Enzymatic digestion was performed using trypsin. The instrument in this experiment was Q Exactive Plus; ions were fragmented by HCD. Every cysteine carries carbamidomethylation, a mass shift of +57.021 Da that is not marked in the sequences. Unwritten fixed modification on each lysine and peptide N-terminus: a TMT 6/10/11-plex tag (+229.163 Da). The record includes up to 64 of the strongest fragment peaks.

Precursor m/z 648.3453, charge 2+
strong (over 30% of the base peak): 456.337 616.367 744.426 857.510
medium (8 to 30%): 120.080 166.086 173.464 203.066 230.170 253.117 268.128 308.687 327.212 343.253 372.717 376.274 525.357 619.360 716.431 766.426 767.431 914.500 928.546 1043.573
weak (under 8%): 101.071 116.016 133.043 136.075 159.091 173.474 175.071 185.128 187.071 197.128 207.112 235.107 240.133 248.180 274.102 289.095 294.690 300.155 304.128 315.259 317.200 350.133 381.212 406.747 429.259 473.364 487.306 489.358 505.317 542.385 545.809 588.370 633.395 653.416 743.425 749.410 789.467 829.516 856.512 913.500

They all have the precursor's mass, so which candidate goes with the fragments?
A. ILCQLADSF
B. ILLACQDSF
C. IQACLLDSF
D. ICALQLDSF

The answer is A.

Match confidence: 0.99
Ions assigned: b4 (744.426), b5 (857.510), b3 (616.367), b2 (456.337), b7 (1043.573), y2 (253.117), y1 (166.086), b6 (928.546), imm. F (120.080), b1 (343.253), a4 (716.431), cleaved tag (230.170), internal DS (203.066), a5 (829.516), y2-H2O (235.107), imm. Q (101.071), imm. C(cam) (133.043), y3-H2O (350.133), internal ADS (274.102), internal DS-CO (175.071), a1 (315.259), internal CQ (289.095), internal LAD (300.155), internal AD (187.071), a3 (588.370), internal LA (185.128)